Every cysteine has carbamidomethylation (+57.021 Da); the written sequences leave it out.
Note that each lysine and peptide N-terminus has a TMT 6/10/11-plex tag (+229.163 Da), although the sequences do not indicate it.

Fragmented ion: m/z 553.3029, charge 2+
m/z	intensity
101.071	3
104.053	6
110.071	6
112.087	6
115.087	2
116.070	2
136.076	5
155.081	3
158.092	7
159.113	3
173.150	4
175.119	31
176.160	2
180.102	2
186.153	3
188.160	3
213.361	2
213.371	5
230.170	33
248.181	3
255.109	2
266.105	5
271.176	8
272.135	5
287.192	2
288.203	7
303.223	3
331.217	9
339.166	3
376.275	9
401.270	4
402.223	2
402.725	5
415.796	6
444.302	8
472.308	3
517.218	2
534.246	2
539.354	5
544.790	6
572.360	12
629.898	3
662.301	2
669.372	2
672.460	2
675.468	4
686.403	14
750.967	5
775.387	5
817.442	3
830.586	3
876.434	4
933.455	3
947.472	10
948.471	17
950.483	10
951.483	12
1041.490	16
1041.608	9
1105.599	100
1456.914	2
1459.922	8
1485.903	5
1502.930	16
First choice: TLQNMNR (confidence 99%)
Precursor error: -0.0 ppm; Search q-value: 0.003; Source protein: Nesprin-2 (SYNE2, Q8WXH0); Location: 5567-5573; Neutral mass: 1104.591 Da; Order not shown by the fragments: none
Annotated peaks:
ion	m/z
prec	1105.599
cleaved tag	230.170
y1	175.119
b4	686.403
b3	572.360
b1	331.217
b2	444.302
y1-NH3	158.092
imm. M	104.053
imm. R-NH3	112.087
prec-NH3²⁺	544.790
y2-NH3	272.135
y6	775.387
a1	303.223
imm. Q	101.071
b5	817.442
y5	662.301
y4	534.246
b4-NH3	669.372
y4-NH3	517.218

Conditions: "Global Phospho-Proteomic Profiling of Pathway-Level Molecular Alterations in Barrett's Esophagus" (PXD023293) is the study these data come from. The sample was sourced from Homo sapiens. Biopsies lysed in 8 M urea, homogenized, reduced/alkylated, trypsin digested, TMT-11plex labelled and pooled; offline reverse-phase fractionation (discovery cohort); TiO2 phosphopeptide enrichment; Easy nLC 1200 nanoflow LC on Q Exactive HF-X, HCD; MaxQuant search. Conditions of this sample: material: esophageal biopsy; multiplexed: Barrett's esophagus, paired adjacent normal and non-Barrett's control biopsies. Digestion enzyme: trypsin. Data were collected on Q Exactive HF-X. Charge deconvolution was applied to those fragments whose charge was readable.